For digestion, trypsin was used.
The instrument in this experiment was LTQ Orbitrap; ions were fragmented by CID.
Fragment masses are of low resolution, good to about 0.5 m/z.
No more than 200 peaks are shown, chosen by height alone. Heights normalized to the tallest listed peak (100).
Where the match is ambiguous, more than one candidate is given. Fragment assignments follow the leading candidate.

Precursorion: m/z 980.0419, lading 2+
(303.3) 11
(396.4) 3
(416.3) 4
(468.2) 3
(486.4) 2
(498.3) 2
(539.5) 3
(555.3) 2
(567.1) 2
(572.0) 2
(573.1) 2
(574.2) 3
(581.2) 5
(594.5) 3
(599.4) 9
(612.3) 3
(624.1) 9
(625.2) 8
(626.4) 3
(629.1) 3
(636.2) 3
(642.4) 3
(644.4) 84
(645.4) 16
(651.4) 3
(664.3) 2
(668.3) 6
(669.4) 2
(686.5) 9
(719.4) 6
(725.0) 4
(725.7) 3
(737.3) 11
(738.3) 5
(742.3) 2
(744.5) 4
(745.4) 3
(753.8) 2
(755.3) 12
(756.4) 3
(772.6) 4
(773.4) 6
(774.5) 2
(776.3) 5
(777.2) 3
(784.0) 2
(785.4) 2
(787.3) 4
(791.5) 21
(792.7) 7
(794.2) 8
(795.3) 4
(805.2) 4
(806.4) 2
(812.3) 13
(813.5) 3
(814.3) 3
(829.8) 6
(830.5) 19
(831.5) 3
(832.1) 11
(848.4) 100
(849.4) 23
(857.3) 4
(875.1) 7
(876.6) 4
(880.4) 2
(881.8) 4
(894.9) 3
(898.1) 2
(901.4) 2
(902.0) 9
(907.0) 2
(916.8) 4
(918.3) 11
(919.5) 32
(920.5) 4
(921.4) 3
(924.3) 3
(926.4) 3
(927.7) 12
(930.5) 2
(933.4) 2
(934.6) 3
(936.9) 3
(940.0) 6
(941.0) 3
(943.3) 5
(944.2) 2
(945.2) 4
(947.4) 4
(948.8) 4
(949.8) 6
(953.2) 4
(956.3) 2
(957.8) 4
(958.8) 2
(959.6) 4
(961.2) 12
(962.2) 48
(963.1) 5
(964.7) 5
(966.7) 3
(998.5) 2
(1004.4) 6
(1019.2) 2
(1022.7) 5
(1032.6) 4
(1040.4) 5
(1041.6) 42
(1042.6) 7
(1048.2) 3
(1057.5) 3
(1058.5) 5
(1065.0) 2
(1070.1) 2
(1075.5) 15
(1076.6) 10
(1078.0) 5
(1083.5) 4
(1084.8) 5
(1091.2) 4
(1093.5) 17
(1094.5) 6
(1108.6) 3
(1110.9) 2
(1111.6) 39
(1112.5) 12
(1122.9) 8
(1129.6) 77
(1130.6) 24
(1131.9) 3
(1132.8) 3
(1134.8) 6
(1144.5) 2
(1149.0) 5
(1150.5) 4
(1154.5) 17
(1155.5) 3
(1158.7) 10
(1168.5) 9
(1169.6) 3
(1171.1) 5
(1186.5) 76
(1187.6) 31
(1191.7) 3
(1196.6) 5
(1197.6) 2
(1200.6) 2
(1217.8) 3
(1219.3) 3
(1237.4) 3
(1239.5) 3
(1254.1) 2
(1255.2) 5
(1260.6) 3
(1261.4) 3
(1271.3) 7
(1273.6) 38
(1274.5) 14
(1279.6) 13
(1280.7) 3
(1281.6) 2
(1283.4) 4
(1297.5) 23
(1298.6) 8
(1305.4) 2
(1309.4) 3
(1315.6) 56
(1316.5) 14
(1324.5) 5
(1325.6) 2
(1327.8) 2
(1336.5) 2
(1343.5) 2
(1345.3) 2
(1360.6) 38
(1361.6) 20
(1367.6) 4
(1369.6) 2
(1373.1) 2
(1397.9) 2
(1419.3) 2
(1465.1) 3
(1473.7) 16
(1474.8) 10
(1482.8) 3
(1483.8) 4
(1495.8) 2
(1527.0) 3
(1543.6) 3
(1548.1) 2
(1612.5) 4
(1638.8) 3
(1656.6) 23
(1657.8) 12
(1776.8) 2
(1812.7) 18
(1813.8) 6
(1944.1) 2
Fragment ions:
y3 +GVK: 303.3
y4 +L: 416.3
y6 +PM: 644.4
y7 +F: 791.5
y8 +G: 848.4
y9 +A: 919.5
y10 +L: 1032.6
y11 +P: 1129.6
y12 +G: 1186.5
y13 +S: 1273.6
y14 +S: 1360.6
y15 +L: 1473.7
y15^2: 737.3
b6: 599.4
b7 +S: 686.5
b11: 1040.4
b12 +A: 1111.6
b13 +G: 1168.5
b14 +F: 1315.6
b16 +PM: 1543.6
b19 +LGV: 1812.7
y9-18: 901.4
b5-18: 468.2
b6-18: 581.2
b7-18: 668.3
b8-18: 755.3
b9-18: 812.3
b12-18: 1093.5
b13-18: 1150.5
b14-18: 1297.5
b17-18: 1638.8
b9 or y17^2: 830.5
y6 M+1: 645.4
b7-18 M+1: 669.4
b8-18 M+1: 756.4
y7 M+1: 792.7
b9-18 M+1: 813.5
y8 M+1: 849.4
y9 M+1: 920.5
b12-18 M+1: 1094.5
y11 M+1: 1130.6
y12 M+1: 1187.6
y13 M+1: 1274.5
b14-18 M+1: 1298.6
b14 M+1: 1316.5
y14 M+1: 1361.6
y15 M+1: 1474.8
b19 M+1: 1813.8
Plausible peptides:
  GIESVLSSGPLAGFPMLGVK | highly likely, 90%
Mods: none
Calculated monoisotopic mass: 1958.0547 Da
Mass error: +7.4 ppm
Bonds covered: 13 of 19
Observed mass: 1958.069 Da
Residues the ladder does not order: G1-V5, P15-M16, G18-V19